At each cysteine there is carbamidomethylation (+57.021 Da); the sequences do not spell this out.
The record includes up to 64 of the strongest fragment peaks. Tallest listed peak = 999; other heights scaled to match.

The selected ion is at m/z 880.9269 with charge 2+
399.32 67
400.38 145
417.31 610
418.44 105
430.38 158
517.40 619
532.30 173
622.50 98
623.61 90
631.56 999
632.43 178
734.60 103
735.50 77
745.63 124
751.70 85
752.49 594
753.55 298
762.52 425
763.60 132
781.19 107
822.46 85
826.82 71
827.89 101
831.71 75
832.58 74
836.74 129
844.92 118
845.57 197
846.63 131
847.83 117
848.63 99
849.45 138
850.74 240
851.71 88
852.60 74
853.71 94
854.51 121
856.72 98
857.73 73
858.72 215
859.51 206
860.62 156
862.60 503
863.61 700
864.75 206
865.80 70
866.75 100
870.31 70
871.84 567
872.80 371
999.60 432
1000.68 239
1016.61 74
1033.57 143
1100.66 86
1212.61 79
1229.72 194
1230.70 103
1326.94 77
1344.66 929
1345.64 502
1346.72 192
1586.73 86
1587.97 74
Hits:
#1 SLALDIDRDTEDQNR: 99%
Modified residues: none
Calculated monoisotopic mass: 1759.8337 Da
Matched intensity: 52%
Cleavages seen: 9 of 14
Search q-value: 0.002
Observed mass: 1759.839 Da
Peak annotations:
399.32 67 y(3)-H2O
400.38 145 ?
417.31 610 y(3)
418.44 105 y(3) isotope
430.38 158 y(7)-H2O++
517.40 619 y(8)++
532.30 173 y(4)
622.50 98 y(10)-H2O++
623.61 90 ?
631.56 999 y(10)++
632.43 178 ?
734.60 103 ?
735.50 77 ?
745.63 124 y(12)++
751.70 85 ?
752.49 594 ?
753.55 298 ?
762.52 425 y(6)
763.60 132 y(6) isotope
781.19 107 y(13)++
822.46 85 ?
826.82 71 ?
827.89 101 ?
831.71 75 ?
832.58 74 ?
836.74 129 ?
844.92 118 ?
845.57 197 ?
846.63 131 ?
847.83 117 ?
848.63 99 ?
849.45 138 ?
850.74 240 ?
851.71 88 ?
852.60 74 ?
853.71 94 ?
854.51 121 ?
856.72 98 ?
857.73 73 ?
858.72 215 ?
859.51 206 ?
860.62 156 ?
862.60 503 ?
863.61 700 ?
864.75 206 ?
865.80 70 ?
866.75 100 ?
870.31 70 ?
871.84 567 prec-H2O++
872.80 371 ?
999.60 432 b(9)
1000.68 239 b(9) isotope
1016.61 74 y(8)-NH3
1033.57 143 y(8)
1100.66 86 b(10)
1212.61 79 b(11)-NH3
1229.72 194 b(11)
1230.70 103 b(11) isotope
1326.94 77 ?
1344.66 929 b(12)
1345.64 502 b(12) isotope
1346.72 192 ?
1586.73 86 b(14)
1587.97 74 ?

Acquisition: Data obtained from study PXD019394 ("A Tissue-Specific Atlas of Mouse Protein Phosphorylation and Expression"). The sample derives from Mus musculus. Conditions of this sample: run type: fraction series; material: brain; extract: whole proteome, in-gel tryptic digest; fraction: 12. The digest was prepared with trypsin. How were the spectra acquired? On LTQ Orbitrap, using CID. Fragments were measured at unit resolution, so match them within 0.5 m/z.